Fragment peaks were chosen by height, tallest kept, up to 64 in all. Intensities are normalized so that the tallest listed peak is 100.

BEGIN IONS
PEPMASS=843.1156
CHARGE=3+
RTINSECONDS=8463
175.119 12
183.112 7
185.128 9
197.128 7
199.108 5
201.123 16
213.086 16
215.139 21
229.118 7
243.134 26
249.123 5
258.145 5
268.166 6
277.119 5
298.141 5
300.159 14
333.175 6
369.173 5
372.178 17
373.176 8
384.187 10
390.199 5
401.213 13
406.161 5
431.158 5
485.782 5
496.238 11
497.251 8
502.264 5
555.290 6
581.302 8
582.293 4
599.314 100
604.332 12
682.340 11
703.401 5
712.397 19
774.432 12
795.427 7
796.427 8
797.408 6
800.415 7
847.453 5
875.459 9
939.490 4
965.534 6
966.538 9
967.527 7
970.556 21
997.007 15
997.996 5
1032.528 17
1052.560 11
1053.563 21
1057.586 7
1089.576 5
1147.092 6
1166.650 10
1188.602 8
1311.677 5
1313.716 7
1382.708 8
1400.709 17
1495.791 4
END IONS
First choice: EVSALTGAALTLPDMSPVAVTIQDK, 0.90
Mods: none
Formula: C110H187N27O38S
Theoretical neutral mass: 2526.3251 Da
Precursor mass error: -0.1 ppm
Bond coverage: 9 of 24
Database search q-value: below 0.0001
Neutral mass: 2526.325 Da
Identified fragments:
390.199: y3
604.332: y5
703.401: y6
774.432: y7
970.556: y9
485.782: y9(2+)
1057.586: y10
1400.709: y13
229.118: b2
800.415: b9
373.176: y3-NH3
1382.708: y13-H2O
1495.791: y14-H2O
298.141: b3-H2O
369.173: b4-H2O
201.123: a2
258.145: internal VSA
268.166: internal PVA
431.158: internal PDMS
Probably mixed in: LEEFLSGILSVYGEK, charge 2, m/z 842.45; its peaks: b2 243.134, y3 333.175, b3 372.178, y4 496.238, y6 682.340, y7 795.427, y9 965.534, y10 1052.560, b10 1089.576

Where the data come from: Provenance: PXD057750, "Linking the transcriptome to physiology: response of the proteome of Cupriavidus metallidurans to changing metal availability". Origin (species): Cupriavidus metallidurans CH34. Recorded for this sample: medium: Tris-buffered mineral salt medium with sodium gluconate. The proteins were cleaved with trypsin. Data were collected with HCD fragmentation on Orbitrap Exploris 480.